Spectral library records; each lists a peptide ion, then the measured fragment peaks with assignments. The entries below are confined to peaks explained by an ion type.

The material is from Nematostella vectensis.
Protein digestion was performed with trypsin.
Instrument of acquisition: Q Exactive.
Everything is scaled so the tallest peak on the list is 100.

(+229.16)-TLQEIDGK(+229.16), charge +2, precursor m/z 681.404
230.17(100%) [tag ion]
303.22(8%) [a1]
331.22(30%) [b1]
376.27(15%) [y1]
433.30(69%) [y2]
444.30(13%) [b2]
548.32(15%) [y3]
572.36(16%) [b3]
661.41(15%) [y4]
701.40(22%) [b4]
790.45(10%) [y5]
814.49(8%) [b5]
901.48(6%) [y6-NH3]
918.51(10%) [y6]
929.51(35%) [b6]
1031.59(12%) [y7]
Confidence: 0.99